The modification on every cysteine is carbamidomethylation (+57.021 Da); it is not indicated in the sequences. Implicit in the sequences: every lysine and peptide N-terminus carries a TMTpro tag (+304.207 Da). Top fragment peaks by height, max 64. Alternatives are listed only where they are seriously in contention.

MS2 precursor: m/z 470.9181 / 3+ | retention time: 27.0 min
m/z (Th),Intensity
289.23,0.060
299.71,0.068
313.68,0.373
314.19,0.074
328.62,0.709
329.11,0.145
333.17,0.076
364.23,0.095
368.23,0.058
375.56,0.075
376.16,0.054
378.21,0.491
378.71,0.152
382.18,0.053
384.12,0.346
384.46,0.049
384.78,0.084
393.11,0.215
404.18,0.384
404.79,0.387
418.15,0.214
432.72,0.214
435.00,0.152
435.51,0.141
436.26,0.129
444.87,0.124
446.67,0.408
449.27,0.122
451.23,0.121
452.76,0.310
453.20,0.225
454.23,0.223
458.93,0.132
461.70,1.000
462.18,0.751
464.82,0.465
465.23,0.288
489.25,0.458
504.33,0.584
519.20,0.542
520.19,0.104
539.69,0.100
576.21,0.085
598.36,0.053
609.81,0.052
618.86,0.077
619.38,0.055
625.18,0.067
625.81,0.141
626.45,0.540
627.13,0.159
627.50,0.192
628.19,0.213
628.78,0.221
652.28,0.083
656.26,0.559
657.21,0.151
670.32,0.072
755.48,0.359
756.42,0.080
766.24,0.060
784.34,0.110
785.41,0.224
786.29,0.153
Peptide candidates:
* ALHEHDATGR | 99%
Modifications: only the fixed ones | Elemental formula: C53[13C]7H96N18[15N]2O19 | Calculated monoisotopic mass: 1409.7336 Da | Precursor error: -0.8 ppm | Explained intensity: 52% | Cleavages seen: 8 of 9 | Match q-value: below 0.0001 | Taxon: Streptomyces formicae | Observed mass: 1409.732 Da | Residues the ladder does not order: T8-G9
Ions assigned:
| m/z | ion |
|---|---|
| 333.17 | y3 |
| 404.18 | y4 |
| 519.20 | y5 |
| 656.26 | y6 |
| 328.62 | y6^2 |
| 785.41 | y7 |
| 393.11 | y7^2 |
| 461.70 | y8^2 |
| 376.16 | b1 |
| 489.25 | b2 |
| 626.45 | b3 |
| 313.68 | b3^2 |
| 755.48 | b4 |
| 378.21 | b4^2 |
| 446.67 | b5^2 |
| 504.33 | b6^2 |
| 539.69 | b7^2 |
| 618.86 | b9^2 |
| 609.81 | b9-18^2 |
| 598.36 | a3 |
| 520.19 | y5+i |
| 657.21 | y6+i |
| 756.42 | b4+i |

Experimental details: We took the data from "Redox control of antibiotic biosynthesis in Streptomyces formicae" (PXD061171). This one is from Streptomyces formicae. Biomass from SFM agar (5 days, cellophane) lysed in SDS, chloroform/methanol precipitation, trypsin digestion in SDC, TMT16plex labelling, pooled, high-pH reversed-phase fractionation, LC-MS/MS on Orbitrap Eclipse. The sample: material: whole-cell biomass; medium: SFM agar; time: 5 days growth. The digest was prepared with trypsin. The mass spectrometer used was Orbitrap Eclipse, with CID as the fragmentation method. The fragment scans are low resolution (about ±0.5 m/z).